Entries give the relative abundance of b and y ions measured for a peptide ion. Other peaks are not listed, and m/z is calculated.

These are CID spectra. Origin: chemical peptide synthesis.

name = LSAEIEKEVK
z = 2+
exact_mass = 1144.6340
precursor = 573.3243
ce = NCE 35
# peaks
{201.123, 9} <b2>
{246.181, 52} <y2>
{272.160, 2} <b3>
{373.226, 10} <y6++>
{375.224, 8} <y3>
{386.216, 1} <b7++>
{401.203, 16} <b4>
{437.748, 1} <y7++>
{450.737, 2} <b8++>
{473.266, 90} <y8++>
{500.271, 3} <b9++>
{503.319, 31} <y4>
{514.287, 6} <b5>
{516.782, 100} <y9++>
{632.361, 41} <y5>
{643.330, 9} <b6>
{745.445, 54} <y6>
{771.425, 8} <b7>
{874.488, 29} <y7>
{900.467, 92} <b8>
{945.525, 40} <y8>
{999.536, 38} <b9>
{1032.557, 13} <y9>

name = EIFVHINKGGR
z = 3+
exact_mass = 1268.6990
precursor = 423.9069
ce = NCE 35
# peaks
{145.085, 1} <y3++>
{175.119, 1} <y1>
{209.132, 2} <y4++>
{232.140, 1} <y2>
{243.134, 7} <b2>
{266.154, 8} <y5++>
{289.162, 11} <y3>
{313.668, 1} <b5++>
{322.696, 15} <y6++>
{370.211, 1} <b6++>
{390.202, 2} <b3>
{391.225, 100} <y7++>
{417.257, 10} <y4>
{427.232, 1} <b7++>
{440.759, 33} <y8++>
{489.271, 1} <b4>
{491.279, 2} <b8++>
{514.293, 72} <y9++>
{519.790, 2} <b9++>
{531.300, 2} <y5>
{548.301, 3} <b10++>
{570.835, 13} <y10++>
{626.330, 1} <b5>
{644.384, 1} <y6>
{739.414, 1} <b6>
{853.457, 1} <b7>
{880.511, 1} <y8>

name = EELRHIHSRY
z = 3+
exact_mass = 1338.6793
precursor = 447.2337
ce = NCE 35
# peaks
{169.595, 1} <y2++>
{182.081, 1} <y1>
{213.111, 2} <y3++>
{259.092, 3} <b2>
{281.640, 71} <y4++>
{333.172, 6} <b5++>
{338.182, 59} <y2>
{389.714, 14} <b6++>
{406.712, 11} <y6++>
{425.214, 48} <y3>
{458.243, 6} <b7++>
{484.762, 13} <y7++>
{501.759, 1} <b8++>
{528.278, 3} <b4>
{541.304, 32} <y8++>
{562.273, 100} <y4>
{579.810, 10} <b9++>
{605.826, 5} <y9++>
{665.337, 25} <b5>
{675.357, 8} <y5>
{778.421, 9} <b6>
{812.416, 1} <y6>
{915.480, 1} <b7>
{1002.512, 1} <b8>

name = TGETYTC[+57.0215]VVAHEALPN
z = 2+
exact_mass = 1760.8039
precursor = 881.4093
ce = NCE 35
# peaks
{288.119, 1} <b3>
{343.198, 7} <y3>
{389.167, 1} <b4>
{414.235, 1} <y4>
{475.259, 1} <y9++>
{543.277, 1} <y5>
{552.230, 1} <b5>
{555.274, 1} <y10++>
{610.274, 1} <b11++>
{653.278, 1} <b6>
{674.796, 1} <b12++>
{680.336, 3} <y6>
{687.330, 1} <y12++>
{710.314, 7} <b13++>
{737.853, 1} <y13++>
{751.373, 3} <y7>
{766.856, 17} <b14++>
{802.375, 2} <y14++>
{813.308, 1} <b7>
{815.383, 14} <b15++>
{850.442, 7} <y8>
{912.377, 1} <b8>
{949.510, 1} <y9>
{1011.445, 2} <b9>
{1082.482, 1} <b10>
{1109.541, 1} <y10>
{1210.589, 2} <y11>
{1219.541, 1} <b11>
{1348.584, 1} <b12>
{1373.652, 1} <y12>
{1419.621, 14} <b13>
{1474.699, 1} <y13>
{1532.705, 100} <b14>

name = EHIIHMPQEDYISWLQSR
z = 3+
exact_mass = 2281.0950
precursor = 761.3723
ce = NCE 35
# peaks
{247.142, 1} <b4++>
{252.150, 1} <y4++>
{262.151, 5} <y2>
{267.109, 2} <b2>
{345.190, 2} <y5++>
{380.193, 6} <b3>
{381.192, 3} <b6++>
{388.706, 4} <y6++>
{390.210, 19} <y3>
{429.718, 2} <b7++>
{445.248, 3} <y7++>
{493.277, 3} <b4>
{493.747, 3} <b8++>
{503.294, 36} <y4>
{526.780, 1} <y8++>
{558.269, 5} <b9++>
{584.293, 2} <y9++>
{615.782, 22} <b10++>
{630.336, 12} <b5>
{689.373, 44} <y5>
{697.314, 77} <b11++>
{753.856, 39} <b12++>
{776.405, 100} <y6>
{797.372, 38} <b13++>
{826.891, 10} <y13++>
{858.429, 5} <b7>
{889.489, 33} <y7>
{890.412, 33} <b14++>
{895.420, 10} <y14++>
{946.954, 32} <b15++>
{951.962, 12} <y15++>
{986.488, 3} <b8>
{1008.504, 24} <y16++>
{1052.552, 12} <y8>
{1054.499, 9} <b17++>
{1115.530, 1} <b9>
{1167.579, 8} <y9>
{1230.557, 3} <b10>
{1296.622, 3} <y10>
{1393.620, 3} <b11>
{1424.680, 1} <y11>
{1506.705, 2} <b12>
{1521.733, 1} <y12>
{1593.737, 1} <b13>
{1779.816, 1} <b14>

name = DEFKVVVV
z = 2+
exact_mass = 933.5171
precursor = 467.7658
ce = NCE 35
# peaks
{217.155, 31} <y2>
{245.077, 27} <b2>
{272.197, 1} <y5++>
{310.158, 1} <b5++>
{316.223, 2} <y3>
{345.731, 1} <y6++>
{359.692, 2} <b6++>
{392.145, 5} <b3>
{409.226, 45} <b7++>
{415.292, 2} <y4>
{520.240, 2} <b4>
{543.386, 7} <y5>
{619.309, 5} <b5>
{690.455, 46} <y6>
{718.377, 46} <b6>
{817.445, 100} <b7>

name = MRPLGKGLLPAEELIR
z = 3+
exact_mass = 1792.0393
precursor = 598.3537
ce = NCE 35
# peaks
{175.119, 1} <y1>
{201.147, 9} <y3++>
{278.157, 1} <b5++>
{288.149, 17} <b2>
{288.203, 17} <y2>
{330.190, 2} <y5++>
{342.205, 1} <b6++>
{370.715, 1} <b7++>
{385.202, 1} <b3>
{401.287, 2} <y3>
{414.235, 36} <y7++>
{427.257, 6} <b8++>
{483.799, 43} <b9++>
{498.286, 9} <b4>
{527.319, 1} <y9++>
{530.330, 8} <y4>
{532.326, 3} <b10++>
{555.307, 9} <b5>
{567.844, 4} <b11++>
{632.366, 2} <b12++>
{648.388, 1} <y12++>
{659.372, 8} <y5>
{683.402, 10} <b6>
{696.887, 2} <b13++>
{704.930, 2} <y13++>
{730.409, 10} <y6>
{740.424, 4} <b7>
{753.429, 17} <b14++>
{753.456, 17} <y14++>
{809.971, 5} <b15++>
{827.462, 100} <y7>
{831.507, 1} <y15++>
{853.508, 7} <b8>
{940.546, 6} <y8>
{966.592, 19} <b9>
{1053.630, 1} <y9>
{1063.645, 1} <b10>
{1110.652, 3} <y10>
{1134.682, 1} <b11>
{1238.747, 1} <y11>
{1263.724, 1} <b12>

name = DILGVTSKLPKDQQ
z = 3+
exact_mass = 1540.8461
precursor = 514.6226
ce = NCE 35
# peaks
{147.076, 2} <y1>
{229.118, 25} <b2>
{275.135, 1} <y2>
{308.158, 13} <y5++>
{342.202, 9} <b3>
{364.701, 2} <y6++>
{390.162, 1} <y3>
{399.224, 6} <b4>
{407.737, 26} <b8++>
{428.748, 3} <y7++>
{464.279, 32} <b9++>
{472.264, 9} <y8++>
{498.292, 21} <b5>
{518.257, 1} <y4>
{522.788, 16} <y9++>
{572.322, 7} <y10++>
{599.340, 5} <b6>
{600.833, 39} <y11++>
{615.310, 66} <y5>
{634.366, 4} <b12++>
{657.375, 100} <y12++>
{686.372, 1} <b7>
{698.396, 37} <b13++>
{728.394, 3} <y6>
{814.467, 24} <b8>
{856.489, 1} <y7>
{927.551, 6} <b9>
{943.521, 1} <y8>
{1024.604, 1} <b10>
{1152.699, 1} <b11>
{1267.726, 1} <b12>

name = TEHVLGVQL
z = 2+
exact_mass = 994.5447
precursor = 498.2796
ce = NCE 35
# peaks
{231.098, 1} <b2>
{260.160, 21} <y2>
{319.169, 1} <b6++>
{359.229, 2} <y3>
{368.703, 9} <b7++>
{383.235, 4} <y7++>
{416.250, 7} <y4>
{432.732, 100} <b8++>
{447.756, 1} <y8++>
{467.225, 10} <b4>
{529.334, 4} <y5>
{580.309, 16} <b5>
{628.403, 1} <y6>
{637.330, 3} <b6>
{736.399, 51} <b7>
{765.462, 7} <y7>
{864.457, 17} <b8>